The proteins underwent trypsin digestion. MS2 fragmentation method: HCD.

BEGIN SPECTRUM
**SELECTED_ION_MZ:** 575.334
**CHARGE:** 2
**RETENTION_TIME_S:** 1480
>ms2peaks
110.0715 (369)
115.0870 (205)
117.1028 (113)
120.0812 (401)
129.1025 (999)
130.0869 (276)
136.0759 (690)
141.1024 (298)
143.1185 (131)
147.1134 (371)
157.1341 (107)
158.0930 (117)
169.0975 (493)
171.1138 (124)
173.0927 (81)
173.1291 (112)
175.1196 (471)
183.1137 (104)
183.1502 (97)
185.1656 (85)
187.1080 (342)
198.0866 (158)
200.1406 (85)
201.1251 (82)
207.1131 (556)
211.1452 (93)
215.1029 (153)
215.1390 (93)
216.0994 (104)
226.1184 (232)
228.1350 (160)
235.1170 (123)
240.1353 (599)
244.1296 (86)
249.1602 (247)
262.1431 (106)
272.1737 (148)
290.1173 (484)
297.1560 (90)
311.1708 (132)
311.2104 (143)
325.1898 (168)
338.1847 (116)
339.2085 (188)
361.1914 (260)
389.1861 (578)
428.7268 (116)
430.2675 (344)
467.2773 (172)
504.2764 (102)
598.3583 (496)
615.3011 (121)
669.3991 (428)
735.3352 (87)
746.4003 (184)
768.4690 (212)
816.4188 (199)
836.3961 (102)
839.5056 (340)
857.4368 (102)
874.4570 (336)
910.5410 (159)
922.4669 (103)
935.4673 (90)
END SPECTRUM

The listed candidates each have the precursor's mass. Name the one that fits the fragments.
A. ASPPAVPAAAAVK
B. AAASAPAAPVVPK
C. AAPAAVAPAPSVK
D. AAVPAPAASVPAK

Pick C, AAPAAVAPAPSVK.

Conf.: secure
Fragment assignments: a2 115.09 | y1-H2O 129.10 | y1-NH3 130.09 | y1 147.11 | b3 240.14 | b4 311.17 | y4 430.27 | y6 598.36 | y7 669.40 | y8 768.47 | y9 839.51 | y10 910.54